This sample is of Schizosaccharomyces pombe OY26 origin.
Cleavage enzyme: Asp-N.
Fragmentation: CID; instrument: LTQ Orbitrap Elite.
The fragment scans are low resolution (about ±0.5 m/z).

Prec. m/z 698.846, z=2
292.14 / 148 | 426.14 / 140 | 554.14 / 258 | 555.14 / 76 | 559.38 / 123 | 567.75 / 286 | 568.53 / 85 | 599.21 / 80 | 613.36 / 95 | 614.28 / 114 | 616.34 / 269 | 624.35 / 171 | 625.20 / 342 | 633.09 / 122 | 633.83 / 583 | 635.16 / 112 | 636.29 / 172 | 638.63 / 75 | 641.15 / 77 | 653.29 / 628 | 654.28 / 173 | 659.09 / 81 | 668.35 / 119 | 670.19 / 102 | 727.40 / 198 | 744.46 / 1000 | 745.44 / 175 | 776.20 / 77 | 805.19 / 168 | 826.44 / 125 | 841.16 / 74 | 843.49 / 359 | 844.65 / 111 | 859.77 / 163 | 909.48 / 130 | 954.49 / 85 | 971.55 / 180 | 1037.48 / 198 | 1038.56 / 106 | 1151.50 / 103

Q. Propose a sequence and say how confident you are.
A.
1. DFYQVKQQNNL 0.99

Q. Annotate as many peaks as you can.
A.
m/z 426.14: b3+
m/z 554.14: b4+
m/z 555.14: b4+ iso1
m/z 599.21: y5-NH3+
m/z 616.34: y5+
m/z 636.29: b5-NH3+
m/z 653.29: b5+
m/z 654.28: b5+ iso1
m/z 727.40: y6-NH3+
m/z 744.46: y6+
m/z 745.44: y6+ iso1
m/z 826.44: y7-NH3+
m/z 843.49: y7+
m/z 844.65: y7+ iso1
m/z 909.48: b7+
m/z 954.49: y8-NH3+
m/z 971.55: y8+
m/z 1037.48: b8+
m/z 1038.56: b8+ iso1
m/z 1151.50: b9+